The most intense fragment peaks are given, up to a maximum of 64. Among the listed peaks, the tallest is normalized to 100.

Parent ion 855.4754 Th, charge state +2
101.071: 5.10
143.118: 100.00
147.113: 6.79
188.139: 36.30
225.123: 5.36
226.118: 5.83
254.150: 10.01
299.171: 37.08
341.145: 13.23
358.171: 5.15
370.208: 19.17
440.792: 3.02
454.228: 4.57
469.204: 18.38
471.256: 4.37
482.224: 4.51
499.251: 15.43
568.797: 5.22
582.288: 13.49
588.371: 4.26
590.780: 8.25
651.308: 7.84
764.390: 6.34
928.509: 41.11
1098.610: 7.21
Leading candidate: (+57.02)-LQAELGIPQDQISIK
Conf.: medium, 75%
Next best: other (very low, 25%)
Peaks accounted for:
  143.12 a(1)
  928.51 y(8)
  299.17 b(2)
  370.21 b(3)
  469.20 int(PQDQ)
  499.25 b(4)
  582.29 int(PQDQI)
  341.15 int(PQD)
  1098.61 y(10)
  147.11 y(1)
  226.12 int(PQ)
  101.07 imm. Q
  454.23 int(IPQD)
  482.22 b(4)-NH3
  471.26 a(4)
  588.37 y(5)

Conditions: Taxon: Rattus norvegicus. Recorded for this sample: method: nanoLC-MS/MS, data-dependent acquisition, label-free. Digestion enzyme: trypsin.